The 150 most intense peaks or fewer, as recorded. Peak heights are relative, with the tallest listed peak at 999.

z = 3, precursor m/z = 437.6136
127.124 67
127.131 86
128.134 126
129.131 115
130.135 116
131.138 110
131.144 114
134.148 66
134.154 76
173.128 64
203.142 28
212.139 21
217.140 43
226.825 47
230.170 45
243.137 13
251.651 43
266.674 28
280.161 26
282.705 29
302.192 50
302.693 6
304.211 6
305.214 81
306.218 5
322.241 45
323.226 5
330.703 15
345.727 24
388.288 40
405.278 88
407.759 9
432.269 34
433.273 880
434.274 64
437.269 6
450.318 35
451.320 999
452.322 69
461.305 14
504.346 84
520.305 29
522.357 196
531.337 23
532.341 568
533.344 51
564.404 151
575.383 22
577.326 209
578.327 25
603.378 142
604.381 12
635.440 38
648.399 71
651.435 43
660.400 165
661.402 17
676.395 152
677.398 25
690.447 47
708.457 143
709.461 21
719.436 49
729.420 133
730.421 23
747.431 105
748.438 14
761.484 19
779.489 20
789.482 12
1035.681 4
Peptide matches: {"(tmtpro)-QVAGSLK(tmtpro)": 0.99}
Elemental formula: C46[13C]14H105N11[15N]4O16; Theoretical neutral mass: 1309.8215 Da; Precursor error: -1.9 ppm; Order taken from the database: none
Interpreted peaks:
y1	451.32
b1	433.27
b2	532.34
b4	660.40
y2	564.40
y4	708.46
b3	603.38
b5-H2O	729.42
tag reporter	128.13
tag reporter	130.14
tag reporter	129.13
tag reporter	131.14
tag reporter	131.14
b5	747.43
a1	405.28
tag reporter	127.13
a2	504.35
tag ion	305.21
tag reporter	134.15
y1 iso1	452.32
tag reporter	127.12
tag reporter	134.15
b1 iso1	434.27
b2 iso1	533.34
a5	719.44
y4-H2O	690.45
y3	651.44
y2(2+)	282.71
y4-H2O(2+)	345.73
b5-H2O iso1	730.42
a3	575.38
y4 iso1	709.46
y5	779.49
y5-H2O	761.48
b4 iso1	661.40
b5 iso1	748.44
b3 iso1	604.38
tag ion iso1	306.22

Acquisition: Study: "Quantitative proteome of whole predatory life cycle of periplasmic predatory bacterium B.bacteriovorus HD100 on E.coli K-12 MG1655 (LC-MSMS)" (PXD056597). The sample under study is from Bdellovibrio bacteriovorus HD100. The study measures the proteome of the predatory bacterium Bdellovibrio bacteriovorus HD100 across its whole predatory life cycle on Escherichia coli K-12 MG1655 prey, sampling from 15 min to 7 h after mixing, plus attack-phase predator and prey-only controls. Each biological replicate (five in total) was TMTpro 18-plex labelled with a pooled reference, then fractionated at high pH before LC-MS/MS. Sample details: strain: HD100 and K-12 MG1655; material: cell pellet; genotype: wild type; medium: Ca/HEPES buffer. Protease: trypsin. Instrument | Orbitrap Fusion Lumos.